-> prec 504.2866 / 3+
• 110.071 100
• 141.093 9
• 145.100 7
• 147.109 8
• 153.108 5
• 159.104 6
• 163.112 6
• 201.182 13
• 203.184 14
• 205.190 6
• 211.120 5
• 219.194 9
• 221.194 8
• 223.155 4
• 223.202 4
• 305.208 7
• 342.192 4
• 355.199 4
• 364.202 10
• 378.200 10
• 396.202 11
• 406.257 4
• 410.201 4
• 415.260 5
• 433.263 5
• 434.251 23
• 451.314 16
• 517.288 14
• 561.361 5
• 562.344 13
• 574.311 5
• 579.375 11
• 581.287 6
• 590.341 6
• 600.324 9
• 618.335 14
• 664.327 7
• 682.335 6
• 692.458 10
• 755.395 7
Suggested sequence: [+304.2054]-EM[+15.9949]THLQK[+304.2054] (prob. 99%)
Modified residues: an iTRAQ 8-plex tag on the N-terminus, oxidation on M2 and an iTRAQ 8-plex tag on K7
Theoretical neutral mass: 1509.8435 Da
Precursor mass error: -3.6 ppm
Matched intensity: 58%
Backbone bonds with an ion: 6 of 6
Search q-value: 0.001
Protein's organism: Capra hircus
Neutral mass: 1509.838 Da
Order not fixed by the main ion series: none
Fragment annotation:
m/z 110.071: Imm-H
m/z 406.257: a1+
m/z 410.201: b4++
m/z 415.260: y4++
m/z 434.251: b1+
m/z 451.314: y1+
m/z 517.288: b2-CH4SO+
m/z 561.361: y2-H2O+
m/z 562.344: y2-NH3+
m/z 579.375: y2+
m/z 581.287: b2+
m/z 618.335: b3-CH4SO+
m/z 664.327: b3-H2O+
m/z 682.335: b3+
m/z 692.458: y3+
m/z 755.395: b4-CH4SO+

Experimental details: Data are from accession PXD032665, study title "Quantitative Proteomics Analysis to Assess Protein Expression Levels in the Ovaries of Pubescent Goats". The biological source of the sample is Capra hircus. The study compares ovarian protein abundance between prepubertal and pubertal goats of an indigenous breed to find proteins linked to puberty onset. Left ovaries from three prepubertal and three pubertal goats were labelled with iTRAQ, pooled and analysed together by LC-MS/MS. Sample conditions: strain: Anhui white goat; material: ovary; itraq mix: prepubertal and pubertal ovaries. Digestion was done with trypsin. The peptides were measured on Q Exactive HF.